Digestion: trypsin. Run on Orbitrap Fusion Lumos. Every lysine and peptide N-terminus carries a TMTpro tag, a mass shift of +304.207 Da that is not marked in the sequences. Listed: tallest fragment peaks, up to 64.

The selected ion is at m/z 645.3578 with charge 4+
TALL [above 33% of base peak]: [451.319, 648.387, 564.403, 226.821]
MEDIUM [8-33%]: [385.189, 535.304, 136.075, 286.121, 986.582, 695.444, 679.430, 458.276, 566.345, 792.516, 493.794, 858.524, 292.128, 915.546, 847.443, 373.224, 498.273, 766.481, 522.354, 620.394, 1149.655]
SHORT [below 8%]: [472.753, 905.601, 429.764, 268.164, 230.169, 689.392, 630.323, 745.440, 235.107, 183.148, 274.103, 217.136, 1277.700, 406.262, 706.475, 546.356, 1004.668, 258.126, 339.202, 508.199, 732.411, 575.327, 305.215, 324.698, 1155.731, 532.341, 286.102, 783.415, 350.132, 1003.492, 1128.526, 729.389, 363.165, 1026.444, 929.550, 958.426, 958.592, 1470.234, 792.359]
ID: TELPIGAYQVSGEYAMIK, probability 65%; alternatively TELPLGAYQVSGEYAMIK, probability 35%
I/L variants: identical fragment masses.
Ion assignments, taking the likeliest candidate:
imm(Y) 136.075
internal-AY 235.107
internal-PIG 268.164
internal-SGE 274.103
internal-YQ 292.128
cleaved tag 305.215
internal-PIGA 339.202
internal-GEY 350.132
internal-AYQ 363.165
b1 406.262
y1 451.319
b2 535.304
y2 564.403
a3 620.394
internal-PIGAYQ 630.323
b3 648.387
y3 695.444
b4 745.440
y4 766.481
b5 858.524
b6 915.546
y5 929.550
a7 958.592
b7 986.582
b8 1149.655
b9 1277.700